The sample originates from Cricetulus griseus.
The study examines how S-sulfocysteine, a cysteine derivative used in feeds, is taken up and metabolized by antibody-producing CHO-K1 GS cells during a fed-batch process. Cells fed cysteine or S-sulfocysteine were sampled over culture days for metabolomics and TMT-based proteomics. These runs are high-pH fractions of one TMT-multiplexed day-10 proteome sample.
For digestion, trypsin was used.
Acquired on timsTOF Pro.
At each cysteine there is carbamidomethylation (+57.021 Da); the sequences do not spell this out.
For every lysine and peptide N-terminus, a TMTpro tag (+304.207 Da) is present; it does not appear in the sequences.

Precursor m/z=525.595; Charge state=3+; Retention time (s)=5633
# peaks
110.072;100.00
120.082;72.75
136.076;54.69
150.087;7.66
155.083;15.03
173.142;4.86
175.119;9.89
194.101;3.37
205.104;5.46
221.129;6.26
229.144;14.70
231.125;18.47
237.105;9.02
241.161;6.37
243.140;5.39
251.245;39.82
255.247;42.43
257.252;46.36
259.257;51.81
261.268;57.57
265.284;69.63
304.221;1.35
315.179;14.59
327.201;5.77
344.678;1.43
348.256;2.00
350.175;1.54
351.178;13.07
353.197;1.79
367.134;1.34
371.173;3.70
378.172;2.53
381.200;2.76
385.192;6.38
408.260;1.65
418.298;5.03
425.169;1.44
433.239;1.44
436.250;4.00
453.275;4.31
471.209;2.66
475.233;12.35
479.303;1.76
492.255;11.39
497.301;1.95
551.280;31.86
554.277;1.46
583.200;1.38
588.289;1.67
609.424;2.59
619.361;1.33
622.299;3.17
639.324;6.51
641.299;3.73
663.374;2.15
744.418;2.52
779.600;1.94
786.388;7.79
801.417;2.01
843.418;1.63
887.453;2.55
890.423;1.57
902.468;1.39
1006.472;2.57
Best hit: MDHTFFPGYR [high]
Explained intensity: 42%
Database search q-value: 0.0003
Precursor neutral mass: 1573.763 Da
Order not fixed by the main ion series: P7-Y9
What each peak is: immonium H at 110.072 | immonium F at 120.082 | immonium Y at 136.076 | internal PG at 155.083 | y1 at 175.119 | b3^2 at 344.678 | y3-NH3 at 378.172 | y6-NH3^2 at 385.192 | a1 at 408.260 | b1 at 436.250 | y4-NH3 at 475.233 | y4 at 492.255 | b2 at 551.280 | y5-NH3 at 622.299 | y5 at 639.324 | y6 at 786.388 | y7 at 887.453 | y8-H2O at 1006.472